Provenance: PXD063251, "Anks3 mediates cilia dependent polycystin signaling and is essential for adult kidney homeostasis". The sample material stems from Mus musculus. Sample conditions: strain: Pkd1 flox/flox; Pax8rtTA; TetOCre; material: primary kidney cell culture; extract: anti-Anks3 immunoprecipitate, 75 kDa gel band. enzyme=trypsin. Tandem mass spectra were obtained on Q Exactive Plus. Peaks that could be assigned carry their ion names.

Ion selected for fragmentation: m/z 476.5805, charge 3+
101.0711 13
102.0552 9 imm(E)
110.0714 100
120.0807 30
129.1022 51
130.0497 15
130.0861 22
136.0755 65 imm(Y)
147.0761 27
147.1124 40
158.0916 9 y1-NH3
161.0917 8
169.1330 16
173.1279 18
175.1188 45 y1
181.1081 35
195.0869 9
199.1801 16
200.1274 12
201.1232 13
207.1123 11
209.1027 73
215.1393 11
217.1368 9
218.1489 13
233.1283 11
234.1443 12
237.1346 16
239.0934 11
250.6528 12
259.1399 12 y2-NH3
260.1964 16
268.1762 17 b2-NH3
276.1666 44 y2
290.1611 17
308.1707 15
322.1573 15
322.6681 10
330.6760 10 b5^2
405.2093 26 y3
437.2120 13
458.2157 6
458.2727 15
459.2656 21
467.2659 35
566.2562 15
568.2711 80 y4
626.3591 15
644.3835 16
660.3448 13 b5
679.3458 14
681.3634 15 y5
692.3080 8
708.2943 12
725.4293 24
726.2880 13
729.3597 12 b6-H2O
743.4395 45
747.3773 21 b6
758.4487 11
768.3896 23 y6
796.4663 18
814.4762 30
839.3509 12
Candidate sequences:
1. KRPYN[Deamidated]SIYETR	95%
Modified residues: deamidation on N5; Theoretical neutral mass: 1426.7205 Da; Mass error: -0.6 ppm; Cleavages seen: 6 of 10; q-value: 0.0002; Observed mass: 1426.720 Da